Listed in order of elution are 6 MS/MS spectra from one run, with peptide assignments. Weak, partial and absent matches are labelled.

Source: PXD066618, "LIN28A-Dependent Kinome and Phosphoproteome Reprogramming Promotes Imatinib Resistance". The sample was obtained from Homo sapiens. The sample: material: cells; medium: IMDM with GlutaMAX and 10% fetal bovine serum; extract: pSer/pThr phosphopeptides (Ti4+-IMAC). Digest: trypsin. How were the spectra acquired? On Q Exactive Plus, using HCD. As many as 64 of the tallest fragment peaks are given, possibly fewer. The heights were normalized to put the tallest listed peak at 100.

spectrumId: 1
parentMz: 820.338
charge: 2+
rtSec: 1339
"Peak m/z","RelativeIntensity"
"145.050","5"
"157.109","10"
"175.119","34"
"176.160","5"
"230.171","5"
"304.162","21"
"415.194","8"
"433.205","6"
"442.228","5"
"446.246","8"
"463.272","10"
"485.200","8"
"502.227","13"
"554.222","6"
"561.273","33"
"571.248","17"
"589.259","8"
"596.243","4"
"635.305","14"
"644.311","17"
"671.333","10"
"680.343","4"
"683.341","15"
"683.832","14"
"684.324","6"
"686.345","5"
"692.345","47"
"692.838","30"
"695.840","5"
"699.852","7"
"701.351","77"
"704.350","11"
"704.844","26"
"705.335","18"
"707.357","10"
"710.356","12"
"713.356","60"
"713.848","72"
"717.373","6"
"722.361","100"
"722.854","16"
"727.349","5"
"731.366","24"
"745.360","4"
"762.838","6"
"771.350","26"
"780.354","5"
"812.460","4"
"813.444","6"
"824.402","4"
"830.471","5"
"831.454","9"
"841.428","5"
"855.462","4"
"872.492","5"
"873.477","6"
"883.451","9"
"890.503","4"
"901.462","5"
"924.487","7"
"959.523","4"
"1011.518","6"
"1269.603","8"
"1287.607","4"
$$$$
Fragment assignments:
  175.119 y1 +R
  304.162 y2 +E
  433.205 y3 +E
  446.246 b2 +[TMT6plex]-SE
  561.273 b3 +D
  717.373 b4 +R
  873.477 b5 +R
  157.109 y1-H2O
  415.194 y3-H2O
  502.227 y4-H3PO4
  855.462 b5-H2O
  771.350 parent-H3PO4++
  230.171 intact tag
Candidates:
#1 [TMT6plex]-SEDRRS[Phospho]S[Phospho]EER: confident, 98%

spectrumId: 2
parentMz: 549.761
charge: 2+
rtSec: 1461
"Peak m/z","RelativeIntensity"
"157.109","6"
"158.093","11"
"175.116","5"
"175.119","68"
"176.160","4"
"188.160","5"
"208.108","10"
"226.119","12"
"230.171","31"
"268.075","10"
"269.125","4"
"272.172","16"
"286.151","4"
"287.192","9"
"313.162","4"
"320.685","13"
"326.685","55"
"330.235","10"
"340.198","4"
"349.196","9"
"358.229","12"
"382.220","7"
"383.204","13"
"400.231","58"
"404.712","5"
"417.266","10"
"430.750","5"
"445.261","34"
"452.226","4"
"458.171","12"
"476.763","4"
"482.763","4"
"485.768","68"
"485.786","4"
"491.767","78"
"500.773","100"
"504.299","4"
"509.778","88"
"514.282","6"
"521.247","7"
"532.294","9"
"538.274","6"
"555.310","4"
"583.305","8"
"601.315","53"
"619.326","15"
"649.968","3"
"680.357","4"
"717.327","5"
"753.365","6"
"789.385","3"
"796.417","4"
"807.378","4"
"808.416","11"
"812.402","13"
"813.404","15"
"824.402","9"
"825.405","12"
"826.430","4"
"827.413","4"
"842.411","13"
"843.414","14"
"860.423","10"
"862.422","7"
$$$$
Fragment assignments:
  175.119 y1 +R
  400.231 y3 +PQ
  287.192 b1 +[TMT6plex]-G
  358.229 b2 +A
  445.261 b3 +S
  532.294 b4 +S
  157.109 y1-H2O
  158.093 y1-NH3
  286.151 y2-NH3
  382.220 y3-H2O
  383.204 y3-NH3
  514.282 b4-H2O
  601.315 b5-H3PO4
  826.430 b7-H3PO4
  330.235 a2
  417.266 a3
  504.299 a4
  500.773 parent-H3PO4++
  230.171 intact tag
Candidates:
#1 [TMT6plex]-GASSS[Phospho]PQR: confident, 98%

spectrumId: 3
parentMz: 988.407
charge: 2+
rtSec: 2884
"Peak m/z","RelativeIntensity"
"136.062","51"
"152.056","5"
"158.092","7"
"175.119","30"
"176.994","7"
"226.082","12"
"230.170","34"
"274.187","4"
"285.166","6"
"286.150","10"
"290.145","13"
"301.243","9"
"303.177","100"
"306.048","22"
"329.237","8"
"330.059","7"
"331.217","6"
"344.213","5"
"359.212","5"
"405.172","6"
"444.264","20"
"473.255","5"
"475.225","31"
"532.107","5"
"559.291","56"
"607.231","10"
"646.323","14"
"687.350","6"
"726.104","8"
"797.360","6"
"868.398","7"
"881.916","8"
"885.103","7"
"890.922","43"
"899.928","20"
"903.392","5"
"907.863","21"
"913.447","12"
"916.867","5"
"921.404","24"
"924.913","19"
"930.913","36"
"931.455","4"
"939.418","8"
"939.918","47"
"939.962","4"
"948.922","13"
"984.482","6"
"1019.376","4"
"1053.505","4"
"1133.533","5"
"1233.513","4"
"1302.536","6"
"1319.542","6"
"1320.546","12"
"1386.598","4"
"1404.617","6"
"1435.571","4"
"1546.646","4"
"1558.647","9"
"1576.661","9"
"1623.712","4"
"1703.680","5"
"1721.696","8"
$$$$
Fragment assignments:
  175.119 y1 +R
  303.177 y2 +Q
  475.225 y4 +GD
  329.237 b1 +[TMT6plex]-V
  444.264 b2 +D
  559.291 b3 +D
  646.323 b4 +S
  931.455 b7 +PST
  158.092 y1-NH3
  285.166 y2-H2O
  286.150 y2-NH3
  1319.542 y14-H3PO4
  913.447 b7-H2O
  301.243 a1
  939.418 parent-H3PO4++
  230.170 intact tag
Candidates:
#1 [TMT6plex]-VDDSPSTS[Phospho]GGSSDGDQR: doubtful, 35%
#2 [TMT6plex]-VDDSPSTSGGS[Phospho]SDGDQR: doubtful, 30%
#3 [TMT6plex]-VDDSPSTSGGSS[Phospho]DGDQR: doubtful, 25%
The fragments leave the site open.

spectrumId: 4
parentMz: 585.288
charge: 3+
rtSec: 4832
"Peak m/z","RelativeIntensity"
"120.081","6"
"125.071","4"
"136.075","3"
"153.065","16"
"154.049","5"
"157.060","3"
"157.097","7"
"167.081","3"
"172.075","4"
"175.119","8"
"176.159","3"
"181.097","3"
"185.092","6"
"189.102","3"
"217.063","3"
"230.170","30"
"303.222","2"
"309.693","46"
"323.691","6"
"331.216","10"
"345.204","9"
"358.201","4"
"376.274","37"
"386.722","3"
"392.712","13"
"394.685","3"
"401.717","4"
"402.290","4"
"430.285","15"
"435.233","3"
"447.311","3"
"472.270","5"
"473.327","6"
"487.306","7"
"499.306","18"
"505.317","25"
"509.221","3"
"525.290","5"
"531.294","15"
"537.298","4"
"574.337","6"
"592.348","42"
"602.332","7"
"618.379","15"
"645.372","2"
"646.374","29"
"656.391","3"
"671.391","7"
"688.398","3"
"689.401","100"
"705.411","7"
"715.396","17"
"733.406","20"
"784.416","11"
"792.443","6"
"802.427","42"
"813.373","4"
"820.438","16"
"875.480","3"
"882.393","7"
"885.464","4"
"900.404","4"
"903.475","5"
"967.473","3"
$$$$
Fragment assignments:
  376.274 y1 +K[TMT6plex]
  505.317 y2 +E
  592.348 y3 +S
  689.401 y4 +P
  345.204 y4++
  331.216 b1 +[TMT6plex]-T
  430.285 b2 +V
  487.306 y2-H2O
  574.337 y3-H2O
  671.391 y4-H2O
  499.306 b3-H3PO4
  646.374 b4-H3PO4
  733.406 b5-H3PO4
  813.373 b5-H2O
  820.438 b6-H3PO4
  900.404 b6-H2O
  967.473 b7-H3PO4
  303.222 a1
  402.290 a2
  157.097 PS-CO internal
  167.081 PS-H2O internal
  185.092 PS internal
  120.081 imm F
  230.170 intact tag
Candidates:
#1 [TMT6plex]-TVS[Phospho]FSSM[Oxidation]PSEK[TMT6plex]: confident, 99%

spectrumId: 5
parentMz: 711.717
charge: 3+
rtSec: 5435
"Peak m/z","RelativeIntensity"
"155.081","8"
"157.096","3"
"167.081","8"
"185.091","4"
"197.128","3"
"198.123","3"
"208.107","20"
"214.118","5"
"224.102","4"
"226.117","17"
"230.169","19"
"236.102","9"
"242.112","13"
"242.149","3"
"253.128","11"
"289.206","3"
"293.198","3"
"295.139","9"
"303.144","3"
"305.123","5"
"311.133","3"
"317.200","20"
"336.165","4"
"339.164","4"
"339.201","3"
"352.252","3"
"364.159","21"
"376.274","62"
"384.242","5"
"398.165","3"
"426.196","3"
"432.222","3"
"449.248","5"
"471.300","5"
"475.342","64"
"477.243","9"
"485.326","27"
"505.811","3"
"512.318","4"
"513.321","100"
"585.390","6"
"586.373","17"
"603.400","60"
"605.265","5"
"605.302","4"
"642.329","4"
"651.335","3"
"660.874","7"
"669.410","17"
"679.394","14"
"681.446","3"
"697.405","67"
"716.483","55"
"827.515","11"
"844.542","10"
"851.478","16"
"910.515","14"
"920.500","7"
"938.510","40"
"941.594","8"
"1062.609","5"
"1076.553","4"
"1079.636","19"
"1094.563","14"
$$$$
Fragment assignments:
  376.274 y1 +K[TMT6plex]
  475.342 y2 +V
  603.400 y3 +Q
  716.483 y4 +L
  844.542 y5 +Q
  941.594 y6 +P
  471.300 y6++
  317.200 b1 +[TMT6plex]-S
  513.321 b3 +PV
  697.405 b5 +PS
  851.478 b7 +PG
  938.510 b8 +S
  585.390 y3-H2O
  586.373 y3-NH3
  827.515 y5-NH3
  505.811 y7-H3PO4++
  679.394 b5-H2O
  920.500 b8-H2O
  1094.563 b10-H3PO4
  289.206 a1
  485.326 a3
  669.410 a5
  910.515 a8
  155.081 PG internal
  157.096 PS-CO internal
  167.081 PS-H2O internal
  185.091 PS internal
  197.128 PV internal
  198.123 PQ-CO internal
  224.102 SPG-H2O internal
  226.117 PQ internal
  242.112 SPG internal
  242.149 QL internal
  339.164 PSPG internal
  339.201 PQL internal
  426.196 PSPGS internal
  230.169 intact tag
Candidates:
#1 [TMT6plex]-SPVPSPGSSS[Phospho]PQLQVK[TMT6plex]: fairly confident, 95%

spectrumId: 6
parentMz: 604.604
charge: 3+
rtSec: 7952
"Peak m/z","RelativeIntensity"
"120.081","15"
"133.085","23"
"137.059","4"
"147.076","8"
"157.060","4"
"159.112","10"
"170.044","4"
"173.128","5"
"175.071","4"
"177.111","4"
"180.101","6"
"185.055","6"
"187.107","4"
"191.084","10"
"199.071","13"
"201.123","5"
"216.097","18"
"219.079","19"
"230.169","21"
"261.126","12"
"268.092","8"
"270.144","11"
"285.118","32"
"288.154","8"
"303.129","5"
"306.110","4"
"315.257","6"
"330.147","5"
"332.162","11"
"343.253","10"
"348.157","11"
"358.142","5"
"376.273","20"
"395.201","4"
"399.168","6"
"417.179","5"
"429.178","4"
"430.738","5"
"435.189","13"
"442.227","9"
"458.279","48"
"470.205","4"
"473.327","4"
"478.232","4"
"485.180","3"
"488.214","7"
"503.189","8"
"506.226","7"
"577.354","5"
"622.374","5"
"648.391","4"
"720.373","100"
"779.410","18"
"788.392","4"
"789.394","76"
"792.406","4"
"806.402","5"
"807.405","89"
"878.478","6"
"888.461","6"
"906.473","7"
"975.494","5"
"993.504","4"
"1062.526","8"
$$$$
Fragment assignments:
  147.076 y1 +Q
  343.253 b1 +[TMT6plex]-I
  458.279 b2 +D
  720.373 b4 +FD
  807.405 b5 +S
  906.473 b6 +V
  993.504 b7 +S
  216.097 y2-H3PO4
  303.129 y3-H3PO4
  789.394 b5-H2O
  888.461 b6-H2O
  975.494 b7-H2O
  1062.526 b8-H2O
  315.257 a1
  577.354 a3
  779.410 a5
  878.478 a6
  157.060 SS-H2O internal
  159.112 SV-CO internal
  173.128 SI-CO internal
  175.071 SS internal
  187.107 SV internal
  191.084 M[Oxidation]A-CO internal
  201.123 SI internal
  219.079 M[Oxidation]A internal
  261.126 IM[Oxidation] internal
  270.144 SSI-H2O internal
  288.154 SSI internal
  306.110 M[Oxidation]AS internal
  330.147 SIM[Oxidation]-H2O internal
  332.162 IM[Oxidation]A internal
  348.157 SIM[Oxidation] internal
  435.189 SSIM[Oxidation] internal
  120.081 imm F
  230.169 intact tag
Candidates:
#1 [TMT6plex]-IDFDSVSSIM[Oxidation]ASS[Phospho]Q: leaning, 75%
#2 [TMT6plex]-IDFDSVSSIM[Oxidation]AS[Phospho]SQ: doubtful, 15%
#3 [TMT6plex]-IDFDSVSS[Phospho]IM[Oxidation]ASSQ: doubtful, 5%
The fragments leave the site open.